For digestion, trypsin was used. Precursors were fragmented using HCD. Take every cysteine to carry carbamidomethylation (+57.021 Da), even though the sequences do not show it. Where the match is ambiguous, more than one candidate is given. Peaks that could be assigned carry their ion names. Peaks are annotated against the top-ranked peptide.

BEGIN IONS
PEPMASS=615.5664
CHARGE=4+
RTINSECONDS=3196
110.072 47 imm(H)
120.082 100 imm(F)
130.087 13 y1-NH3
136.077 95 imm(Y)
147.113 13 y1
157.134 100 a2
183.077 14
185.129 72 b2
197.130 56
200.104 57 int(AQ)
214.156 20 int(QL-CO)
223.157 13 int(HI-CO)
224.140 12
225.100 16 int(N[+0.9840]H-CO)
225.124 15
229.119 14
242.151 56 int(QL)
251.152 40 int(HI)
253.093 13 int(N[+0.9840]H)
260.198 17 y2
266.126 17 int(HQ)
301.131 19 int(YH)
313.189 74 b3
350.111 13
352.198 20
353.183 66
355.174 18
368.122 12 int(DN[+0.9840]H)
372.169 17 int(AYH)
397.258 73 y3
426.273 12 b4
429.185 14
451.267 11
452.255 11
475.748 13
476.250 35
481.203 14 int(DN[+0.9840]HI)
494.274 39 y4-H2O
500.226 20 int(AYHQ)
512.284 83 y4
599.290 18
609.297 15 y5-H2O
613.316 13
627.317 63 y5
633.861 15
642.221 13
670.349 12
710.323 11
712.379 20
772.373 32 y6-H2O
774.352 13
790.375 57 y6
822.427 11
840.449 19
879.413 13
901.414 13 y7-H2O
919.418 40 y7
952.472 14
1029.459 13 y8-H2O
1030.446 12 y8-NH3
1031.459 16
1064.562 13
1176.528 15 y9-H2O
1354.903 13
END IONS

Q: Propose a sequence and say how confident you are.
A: LAQLQVAYHQLFQEYDN[+0.9840]HIK
Assignment confidence: 99%

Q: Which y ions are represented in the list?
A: y1, y2, y3, y4, y5, y6 and y7.

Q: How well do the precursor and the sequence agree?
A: The calculated m/z equals 615.5643; accordingly, the error equals +3.4 ppm.

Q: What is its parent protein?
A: NF-kappa-B essential modulator (IKBKG, Q9Y6K9), residues 227 to 246.